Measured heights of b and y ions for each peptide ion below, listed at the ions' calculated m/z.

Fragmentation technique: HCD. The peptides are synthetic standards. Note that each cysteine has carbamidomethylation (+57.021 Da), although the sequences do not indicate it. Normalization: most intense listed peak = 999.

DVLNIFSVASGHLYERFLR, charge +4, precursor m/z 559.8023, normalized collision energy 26
175.119 10 y1
215.103 433 b2
328.187 72 b3
426.563 10 y10^3
442.230 72 b4
450.242 31 y11^3
483.265 51 y12^3
512.276 103 y13^3
555.314 82 b5
561.298 309 y14^3
567.314 21 y8^2
595.825 82 y9^2
598.993 134 y15^3
637.008 113 y16^3
639.341 227 y10^2
674.702 258 y17^3
674.860 474 y11^2
724.394 258 y12^2
758.893 21 b14^2
767.910 844 y13^2
841.444 999 y14^2
897.986 247 y15^2
955.008 51 y16^2

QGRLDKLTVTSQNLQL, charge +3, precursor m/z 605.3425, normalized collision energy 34
132.102 924 y1
260.160 300 y2
342.188 87 b3
406.243 87 b7^2
455.272 112 b4
456.767 87 b8^2
506.301 137 b9^2
556.825 112 b10^2
570.299 375 b5
600.341 300 b11^2
664.370 350 b12^2
698.394 287 b6
721.392 999 b13^2
777.934 162 b14^2
811.478 200 b7
912.526 112 b8
1011.595 225 b9
1112.642 112 b10

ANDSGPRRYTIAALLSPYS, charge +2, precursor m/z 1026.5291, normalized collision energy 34
269.113 100 y2
366.166 410 y3
453.198 160 y4
559.771 10 b10^2
616.313 10 b11^2
651.831 50 b12^2
687.350 150 b13^2
698.322 20 b7
743.892 230 b14^2
800.434 170 b15^2
804.449 20 y14^2
821.440 20 y8
832.960 70 y15^2
843.950 220 b16^2
876.476 999 y16^2
892.476 40 b17^2
933.989 40 y17^2
974.008 100 b18^2
1354.737 20 y12

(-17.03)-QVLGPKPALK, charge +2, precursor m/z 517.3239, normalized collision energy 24
147.113 999 y1
260.197 180 y2
324.192 320 b3
327.221 210 y6^2
355.732 759 y7^2
381.213 140 b4
412.274 699 y8^2
428.287 370 y4
653.434 370 y6
710.456 430 y7
774.451 330 b8
887.535 500 b9

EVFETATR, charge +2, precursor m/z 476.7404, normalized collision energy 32
175.119 110 y1
229.118 170 b2
276.167 80 y2
347.204 230 y3
362.685 30 y6^2
448.251 939 y4
577.294 629 y5
724.362 999 y6
823.431 40 y7

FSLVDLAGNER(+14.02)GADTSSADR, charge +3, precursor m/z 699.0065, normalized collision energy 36
175.119 260 y1
235.108 160 b2
348.192 70 b3
448.215 10 y4
525.252 70 y10^2
535.247 10 y5
562.287 20 b5
589.773 20 y11^2
636.295 290 y6
646.795 30 y12^2
675.306 320 y13^2
710.824 480 y14^2
751.322 30 y7
767.366 649 y15^2
822.359 20 y8
824.880 999 y16^2
874.414 579 y17^2
879.380 130 y9
930.956 220 y18^2
974.472 170 y19^2